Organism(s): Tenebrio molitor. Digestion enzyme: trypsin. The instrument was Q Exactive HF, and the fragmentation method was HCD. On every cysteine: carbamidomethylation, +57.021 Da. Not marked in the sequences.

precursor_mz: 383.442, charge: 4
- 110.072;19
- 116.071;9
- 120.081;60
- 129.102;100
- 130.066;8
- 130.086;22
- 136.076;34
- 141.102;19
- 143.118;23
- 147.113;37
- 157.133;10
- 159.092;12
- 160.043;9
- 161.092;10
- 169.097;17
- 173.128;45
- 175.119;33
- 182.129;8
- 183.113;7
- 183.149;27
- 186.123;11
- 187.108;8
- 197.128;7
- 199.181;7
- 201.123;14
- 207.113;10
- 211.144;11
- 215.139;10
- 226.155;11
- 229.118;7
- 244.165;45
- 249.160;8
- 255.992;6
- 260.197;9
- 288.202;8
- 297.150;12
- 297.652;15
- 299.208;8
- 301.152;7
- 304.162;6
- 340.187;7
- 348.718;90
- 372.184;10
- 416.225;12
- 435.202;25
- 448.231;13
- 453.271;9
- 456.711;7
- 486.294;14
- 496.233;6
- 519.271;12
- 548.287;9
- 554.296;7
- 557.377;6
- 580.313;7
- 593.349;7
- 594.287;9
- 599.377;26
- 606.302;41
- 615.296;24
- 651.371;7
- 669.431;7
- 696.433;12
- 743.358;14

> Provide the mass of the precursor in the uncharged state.
It is 1529.739 Da, since (m/z − 1.00728) × 4 gives that value.

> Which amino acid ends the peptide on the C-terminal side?
R, that is, arginine.

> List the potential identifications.
TSLGKDWHSACLR, probability 0.99

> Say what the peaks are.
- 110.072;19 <Imm-H>
- 116.071;9 <n/a>
- 120.081;60 <n/a>
- 129.102;100 <n/a>
- 130.066;8 <n/a>
- 130.086;22 <n/a>
- 136.076;34 <n/a>
- 141.102;19 <n/a>
- 143.118;23 <n/a>
- 147.113;37 <n/a>
- 157.133;10 <n/a>
- 159.092;12 <Imm-W>
- 160.043;9 <n/a>
- 161.092;10 <a2+>
- 169.097;17 <n/a>
- 173.128;45 <n/a>
- 175.119;33 <y1+>
- 182.129;8 <n/a>
- 183.113;7 <n/a>
- 183.149;27 <n/a>
- 186.123;11 <n/a>
- 187.108;8 <n/a>
- 197.128;7 <n/a>
- 199.181;7 <n/a>
- 201.123;14 <n/a>
- 207.113;10 <n/a>
- 211.144;11 <n/a>
- 215.139;10 <n/a>
- 226.155;11 <n/a>
- 229.118;7 <n/a>
- 244.165;45 <n/a>
- 249.160;8 <n/a>
- 255.992;6 <n/a>
- 260.197;9 <n/a>
- 288.202;8 <y2+>
- 297.150;12 <n/a>
- 297.652;15 <n/a>
- 299.208;8 <n/a>
- 301.152;7 <n/a>
- 304.162;6 <n/a>
- 340.187;7 <n/a>
- 348.718;90 <n/a>
- 372.184;10 <y6++>
- 416.225;12 <n/a>
- 435.202;25 <n/a>
- 448.231;13 <y3+>
- 453.271;9 <n/a>
- 456.711;7 <y7-NH3++>
- 486.294;14 <n/a>
- 496.233;6 <n/a>
- 519.271;12 <y4+>
- 548.287;9 <n/a>
- 554.296;7 <n/a>
- 557.377;6 <n/a>
- 580.313;7 <n/a>
- 593.349;7 <n/a>
- 594.287;9 <n/a>
- 599.377;26 <n/a>
- 606.302;41 <y5+>
- 615.296;24 <y10++>
- 651.371;7 <n/a>
- 669.431;7 <n/a>
- 696.433;12 <n/a>
- 743.358;14 <y6+>

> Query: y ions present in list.
y1, y2, y3, y4, y5, y6 and y10.

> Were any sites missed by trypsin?
1: after K5.